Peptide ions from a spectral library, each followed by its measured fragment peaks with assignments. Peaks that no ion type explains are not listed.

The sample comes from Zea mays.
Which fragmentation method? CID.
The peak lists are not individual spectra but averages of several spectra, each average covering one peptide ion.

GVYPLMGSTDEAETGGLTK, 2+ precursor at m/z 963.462
- pic 803.874 / 100 [y16++]
- pic 885.406 / 36 [y17++]
- pic 661.328 / 28 [b6]
- pic 1265.572 / 18 [y13]
- pic 530.287 / 14 [b5]
- pic 576.326 / 9 [y6]
- pic 718.353 / 9 [b7]
- pic 954.449 / 8 [precursor-H2O++]
- pic 417.207 / 7 [b4]
- pic 633.332 / 6 [a6]
- pic 320.154 / 6 [b3]
- pic 1396.606 / 6 [y14]
- pic 776.406 / 6 [y8]
- pic 1208.547 / 6 [y12]
- pic 705.373 / 5 [y7]
- pic 1020.473 / 5 [y10]
- pic 502.297 / 5 [a5]
- pic 905.441 / 5 [y9]
- pic 906.433 / 4 [b9]
- pic 794.868 / 4 [y16-H2O++]
- pic 1122.522 / 4 [y11 13C]
- pic 1121.517 / 4 [y11]
Estimated probability: 99%

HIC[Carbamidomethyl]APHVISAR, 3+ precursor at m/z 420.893
- pic 545.331 / 100 [y5]
- pic 446.264 / 80 [y4]
- pic 682.389 / 66 [y6]
- pic 482.210 / 59 [b4]
- pic 779.437 / 52 [y7]
- pic 333.181 / 24 [y3]
- pic 411.172 / 23 [b3]
- pic 579.262 / 19 [b5]
- pic 850.477 / 17 [y8]
- pic 390.223 / 15 [y7++]
- pic 393.163 / 14 [b3-H2O]
- pic 316.155 / 14 [y3-NH3]
- pic 341.697 / 13 [y6++]
- pic 358.661 / 11 [b6++]
- pic 251.146 / 10 [b2]
- pic 716.311 / 9 [b6]
- pic 454.212 / 8 [a4]
- pic 223.149 / 8 [a2]
- pic 466.182 / 8 [internal C[Carbamidomethyl]APH]
- pic 1010.504 / 8 [y9]
- pic 429.240 / 7 [y4-NH3]
- pic 274.120 / 6 [internal IC[Carbamidomethyl]]
- pic 762.410 / 6 [y7-NH3]
- pic 551.263 / 5 [a5]
- pic 688.321 / 5 [a6]
Estimated probability: 99%

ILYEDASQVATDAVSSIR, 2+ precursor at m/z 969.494
- pic 919.471 / 100 [y9]
- pic 1019.504 / 52 [b9]
- pic 1018.539 / 42 [y10]
- pic 848.438 / 41 [y8]
- pic 920.422 / 41 [b8]
- pic 705.338 / 37 [b6]
- pic 462.259 / 36 [y4]
- pic 747.391 / 29 [y7]
- pic 856.399 / 24 [y16++]
- pic 1233.626 / 24 [y12]
- pic 632.362 / 21 [y6]
- pic 960.469 / 20 [precursor-H2O++]
- pic 1020.492 / 20 [b9 13C]
- pic 1146.596 / 18 [y11]
- pic 634.303 / 18 [b5]
- pic 1090.532 / 17 [b10]
- pic 792.371 / 15 [b7]
- pic 519.268 / 13 [b4]
- pic 561.331 / 12 [y5]
- pic 677.343 / 11 [a6]
- pic 774.361 / 11 [b7-H2O]
- pic 902.416 / 10 [b8-H2O]
- pic 375.230 / 10 [y3]
- pic 635.298 / 9 [b5 13C]
- pic 408.133 / 8 [internal YED]
- pic 912.938 / 7 [y17++]
- pic 687.323 / 7 [b6-H2O]
- pic 1001.483 / 7 [b9-H2O]
- pic 1191.577 / 4 [b11]
Estimated probability: 99%

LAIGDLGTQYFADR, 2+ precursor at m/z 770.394
- pic 957.430 / 100 [y8]
- pic 1242.559 / 53 [y11]
- pic 678.323 / 47 [y12++]
- pic 671.305 / 32 [y5]
- pic 1070.512 / 32 [y9]
- pic 900.409 / 32 [y7]
- pic 470.253 / 31 [b5]
- pic 799.362 / 29 [y6]
- pic 508.243 / 21 [y4]
- pic 713.841 / 21 [y13++]
- pic 1185.539 / 19 [y10]
- pic 583.336 / 15 [b6]
- pic 669.319 / 14 [y12-H2O++]
- pic 555.342 / 14 [a6]
- pic 361.177 / 13 [y3]
- pic 357.169 / 11 [internal AIGD]
- pic 1355.643 / 11 [y12]
- pic 452.243 / 9 [b5-H2O]
- pic 399.217 / 8 [internal IGDL]
Estimated probability: 99%

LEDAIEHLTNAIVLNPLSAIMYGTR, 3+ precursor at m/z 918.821
- pic 710.367 / 100 [b13++]
- pic 1108.567 / 99 [y10]
- pic 660.834 / 67 [b12++]
- pic 554.786 / 59 [y10++]
- pic 604.292 / 56 [b11++]
- pic 823.929 / 53 [b15++]
- pic 913.134 / 50 [precursor-NH3+++]
- pic 767.408 / 49 [b14++ 13C]
- pic 898.432 / 48 [y8]
- pic 766.908 / 47 [b14++]
- pic 627.282 / 39 [y5]
- pic 740.366 / 37 [y6]
- pic 811.401 / 35 [y7]
- pic 1222.609 / 34 [y11]
- pic 611.807 / 29 [y11++]
- pic 496.244 / 23 [y4]
- pic 1207.579 / 17 [b11]
- pic 1320.664 / 17 [b12]
- pic 1011.516 / 16 [y9]
- pic 717.879 / 16 [y13++]
- pic 668.349 / 15 [y12++]
- pic 333.181 / 12 [y3]
- pic 701.857 / 11 [b13-NH3++]
- pic 815.417 / 11 [b15-NH3++]
- pic 999.024 / 11 [b19-H2O++]
- pic 1419.730 / 11 [b13]
- pic 872.456 / 10 [b16++]
- pic 1335.695 / 10 [y12]
- pic 801.420 / 9 [y15-NH3++]
- pic 327.197 / 9 [internal VLN]
- pic 972.512 / 8 [b18++]
- pic 928.996 / 7 [b17++]
- pic 701.362 / 7 [b13-H2O++]
- pic 1064.570 / 7 [b20++]
- pic 651.826 / 6 [b12-H2O++]
Estimated probability: 99%